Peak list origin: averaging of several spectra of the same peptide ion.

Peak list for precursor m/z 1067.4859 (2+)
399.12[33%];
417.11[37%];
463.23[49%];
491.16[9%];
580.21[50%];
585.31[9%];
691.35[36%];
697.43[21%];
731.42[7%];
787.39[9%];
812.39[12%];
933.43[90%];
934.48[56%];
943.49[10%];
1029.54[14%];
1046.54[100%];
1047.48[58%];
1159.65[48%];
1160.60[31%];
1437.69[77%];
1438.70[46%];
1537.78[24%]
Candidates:
  N(deam)MSTYVDYIINQIDSDNK [low, 55%]
  NMSTYVDYIIN(deam)QIDSDNK [very low, 30%]
These differ only in where the modification sits.
Organism: Escherichia coli
Labelled peaks for the first candidate:
- 417.11: b4-H2O
- 463.23: y4
- 580.21: b5-H2O
- 691.35: y6
- 697.43: b6
- 812.39: b7
- 933.43: y8
- 934.48: y8 M+1
- 1029.54: y9-NH3
- 1046.54: y9
- 1047.48: y9 M+1
- 1159.65: y10
- 1160.60: y10 M+1
- 1437.69: y12
- 1438.70: y12 M+1

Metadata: Sample from Escherichia coli. Fragmentation was carried out by HCD. Low-resolution MS/MS; allow 0.5 m/z on fragment masses.